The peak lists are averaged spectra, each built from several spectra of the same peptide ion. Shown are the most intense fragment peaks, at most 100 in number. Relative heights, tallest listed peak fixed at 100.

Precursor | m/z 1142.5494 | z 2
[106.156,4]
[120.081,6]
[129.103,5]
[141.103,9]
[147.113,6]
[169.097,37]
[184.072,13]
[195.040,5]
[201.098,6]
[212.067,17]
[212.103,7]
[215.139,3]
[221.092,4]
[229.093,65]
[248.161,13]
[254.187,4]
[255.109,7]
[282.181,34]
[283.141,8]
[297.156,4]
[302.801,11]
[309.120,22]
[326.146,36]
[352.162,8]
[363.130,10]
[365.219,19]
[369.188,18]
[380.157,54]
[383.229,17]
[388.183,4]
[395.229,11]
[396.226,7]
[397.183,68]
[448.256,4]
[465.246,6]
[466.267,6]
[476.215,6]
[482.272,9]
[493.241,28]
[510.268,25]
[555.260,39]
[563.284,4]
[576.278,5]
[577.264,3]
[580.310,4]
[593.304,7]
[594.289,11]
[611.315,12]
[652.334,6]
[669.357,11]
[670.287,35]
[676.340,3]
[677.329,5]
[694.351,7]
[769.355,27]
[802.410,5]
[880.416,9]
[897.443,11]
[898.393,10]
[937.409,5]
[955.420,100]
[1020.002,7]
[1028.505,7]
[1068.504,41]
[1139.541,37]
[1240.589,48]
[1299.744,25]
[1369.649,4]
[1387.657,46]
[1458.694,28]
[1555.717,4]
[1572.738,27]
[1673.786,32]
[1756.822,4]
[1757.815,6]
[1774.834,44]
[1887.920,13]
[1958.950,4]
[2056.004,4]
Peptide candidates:
1) NNPALTTNAFTAIGEVDC(cam)FTK [confident, 99%]
Mods: carbamidomethylation on C18 | Calculated monoisotopic mass: 2283.0841 Da | Bonds covered: 19 of 20 | Residues the ladder does not order: none
What each peak is:
ion	m/z
y8	955.420
b4	397.183
b2	229.093
b4-NH3	380.157
y11	1240.589
y12	1387.657
y16	1774.834
y9	1068.504
y4	555.260
internal PA	169.097
y10	1139.541
b3	326.146
y5	670.287
internal PAL	282.181
y15	1673.786
y13	1458.694
b5-NH3	493.241
y14	1572.738
y6	769.355
b5	510.268
b3-NH3	309.120
a4	369.188
internal PALT	383.229
b2-NH3	212.067
y17	1887.920
y2	248.161
b6	611.315
b6-NH3	594.289
y3	395.229
b9	897.443
y7	898.393
internal PA-CO	141.103
b9-NH3	880.416
a5	482.272
internal NPA	283.141
internal NP	212.103
internal NPAL	396.226
y19 2+	1028.505
b6-H2O	593.304
y19-NH3 2+	1020.002
y1	147.113
y16-NH3	1757.815
imm F	120.081
a2	201.098
y1-H2O	129.103
y8-H2O	937.409
internal TTNA	388.183
y18	1958.950
y14-NH3	1555.717
y19	2056.004
y16-H2O	1756.822
internal LT	215.139

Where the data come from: This sample is of Escherichia coli origin. Dissociation method: HCD.